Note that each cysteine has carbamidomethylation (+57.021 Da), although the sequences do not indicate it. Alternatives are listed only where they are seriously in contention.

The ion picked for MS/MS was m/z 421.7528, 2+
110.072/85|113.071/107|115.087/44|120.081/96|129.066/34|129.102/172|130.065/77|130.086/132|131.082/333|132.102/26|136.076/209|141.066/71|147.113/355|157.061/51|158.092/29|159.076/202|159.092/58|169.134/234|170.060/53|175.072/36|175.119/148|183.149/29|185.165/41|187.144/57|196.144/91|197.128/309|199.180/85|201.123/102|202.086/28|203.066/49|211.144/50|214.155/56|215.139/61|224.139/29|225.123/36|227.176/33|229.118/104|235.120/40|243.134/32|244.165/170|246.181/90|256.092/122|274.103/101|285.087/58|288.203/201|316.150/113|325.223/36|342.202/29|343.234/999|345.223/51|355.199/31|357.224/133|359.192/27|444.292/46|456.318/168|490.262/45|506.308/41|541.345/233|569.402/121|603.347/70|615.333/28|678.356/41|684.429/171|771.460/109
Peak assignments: [(129.102, "y_1-H2O"), (130.086, "y_1-NH3"), (131.082, "a_2"), (141.066, "b_2-H2O"), (147.113, "y_1"), (159.076, "b_2"), (169.134, "internal PV-CO"), (175.072, "internal SD-CO"), (183.149, "internal LP-CO"), (197.128, "internal PV"), (199.180, "internal LL-CO"), (201.123, "internal DL-CO"), (203.066, "internal SD"), (211.144, "internal LP"), (227.176, "internal LL"), (229.118, "internal DL"), (246.181, "y_2"), (256.092, "b_3-H2O"), (274.103, "b_3"), (316.150, "internal SDL"), (325.223, "y_3-H2O"), (342.202, "internal DLL"), (343.234, "y_3"), (456.318, "y_4"), (569.402, "y_5"), (684.429, "y_6"), (771.460, "y_7")]
Possible peptides:
1. ASDLLPVK | 0.99
Modified residues: none; Calculated monoisotopic mass: 841.4909 Da; Share of listed intensity explained: 62%; Cleavages seen: 7 of 7; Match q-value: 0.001; Residues whose order the peaks leave open: none

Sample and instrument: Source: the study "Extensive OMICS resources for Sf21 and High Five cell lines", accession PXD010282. Organisms in this study: Spodoptera frugiperda and Trichoplusia ni. Sample conditions: strain: Sf21; material: cells; extract: tryptic peptides, high pH reversed-phase prefractionated; method: MaxQuant Andromeda peak list, HCD FTMS. Protein digestion was performed with trypsin. Fragment m/z values are singly charged equivalents where a charge could be assigned, and as recorded otherwise.